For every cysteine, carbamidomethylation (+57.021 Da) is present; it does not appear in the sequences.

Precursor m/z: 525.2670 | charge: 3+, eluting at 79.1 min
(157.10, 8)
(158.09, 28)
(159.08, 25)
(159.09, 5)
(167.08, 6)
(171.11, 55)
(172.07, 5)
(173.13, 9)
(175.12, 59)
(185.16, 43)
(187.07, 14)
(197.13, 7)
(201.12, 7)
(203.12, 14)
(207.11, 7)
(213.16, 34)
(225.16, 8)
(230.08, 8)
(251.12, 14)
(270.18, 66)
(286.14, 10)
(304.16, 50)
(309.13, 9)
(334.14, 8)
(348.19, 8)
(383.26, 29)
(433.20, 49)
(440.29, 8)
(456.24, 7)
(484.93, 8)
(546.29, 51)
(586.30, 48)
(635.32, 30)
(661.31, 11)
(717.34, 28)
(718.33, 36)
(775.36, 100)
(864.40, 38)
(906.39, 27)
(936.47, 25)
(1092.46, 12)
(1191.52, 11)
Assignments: y1+ (175.12), y2+ (304.16), y3+ (433.20), y4+ (546.29), y5+ (661.31), y6+ (718.33), y7+ (775.36), y8+ (906.39), y10+ (1092.46), y11+ (1191.52), b2+ (171.11), b3+ (270.18), b4+ (383.26), y1-NH3+ (158.09), internal VG (157.10), internal GE-CO (159.08), internal VI-CO (185.16), internal GE (187.07), internal VI (213.16), internal GGD (230.08), internal VGE (286.14)
Putative IDs:
1. AVVIVGEMGGDLEER	near certain
Elemental formula: C66H112N18O24S | Calculated mass: 1572.7818 Da | Mass error: -1.6 ppm | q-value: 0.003 | Stretches of unproven order: A1-V2, G6-E7

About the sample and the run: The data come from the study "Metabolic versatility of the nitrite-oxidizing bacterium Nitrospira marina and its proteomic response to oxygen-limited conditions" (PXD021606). Source organism: Nitrospira marina Nb-295. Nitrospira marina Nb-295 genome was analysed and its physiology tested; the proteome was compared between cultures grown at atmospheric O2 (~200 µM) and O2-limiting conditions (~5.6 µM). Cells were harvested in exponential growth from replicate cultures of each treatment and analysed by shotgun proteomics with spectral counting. Sample conditions: strain: Nb-295; material: cells. The proteins had been digested by trypsin. Instrument used: Q Exactive.